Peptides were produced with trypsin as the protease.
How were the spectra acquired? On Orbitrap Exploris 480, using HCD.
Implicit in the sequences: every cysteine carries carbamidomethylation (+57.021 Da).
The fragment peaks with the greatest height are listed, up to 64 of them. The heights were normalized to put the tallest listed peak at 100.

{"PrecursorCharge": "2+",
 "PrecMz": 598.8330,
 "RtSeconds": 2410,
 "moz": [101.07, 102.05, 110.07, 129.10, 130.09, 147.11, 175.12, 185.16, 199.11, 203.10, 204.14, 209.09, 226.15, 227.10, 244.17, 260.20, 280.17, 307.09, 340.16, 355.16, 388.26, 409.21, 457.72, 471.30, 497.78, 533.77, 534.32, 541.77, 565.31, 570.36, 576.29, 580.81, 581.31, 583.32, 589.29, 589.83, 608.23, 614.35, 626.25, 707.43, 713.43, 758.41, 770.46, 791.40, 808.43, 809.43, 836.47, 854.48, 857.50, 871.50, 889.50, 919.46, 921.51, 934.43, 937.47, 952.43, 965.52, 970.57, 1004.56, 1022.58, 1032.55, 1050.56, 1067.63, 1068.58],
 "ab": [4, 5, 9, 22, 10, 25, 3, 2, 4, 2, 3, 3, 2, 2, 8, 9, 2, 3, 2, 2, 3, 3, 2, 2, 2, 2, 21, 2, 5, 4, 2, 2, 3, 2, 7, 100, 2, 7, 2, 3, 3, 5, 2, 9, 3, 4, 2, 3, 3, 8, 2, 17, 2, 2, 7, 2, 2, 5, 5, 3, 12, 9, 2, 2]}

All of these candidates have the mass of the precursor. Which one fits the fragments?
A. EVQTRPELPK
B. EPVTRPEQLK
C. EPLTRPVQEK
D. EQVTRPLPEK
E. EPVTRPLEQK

Which one? B, EPVTRPEQLK. The number of matched b and y ions is 5 for A, 14 for B, 8 for C, 5 for D and 10 for E.

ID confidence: near certain
Peak assignments:
immonium Q	101.07
a1	102.05
y1-H2O	129.10
y1-NH3	130.09
y1	147.11
a2	199.11
b2-H2O	209.09
b2	227.10
y2	260.20
int(PEQ)	355.16
y3	388.26
b4-H2O	409.21
y9^2	534.32
b5-H2O	565.31
b5	583.32
precursor-H2O^2	589.83
y5	614.35
y6	770.46
b7-H2O	791.40
b7	809.43
y7-NH3	854.48
y7	871.50
b8-H2O	919.46
b8	937.47
y8	970.57
b9-H2O	1032.55
b9	1050.56
y9	1067.63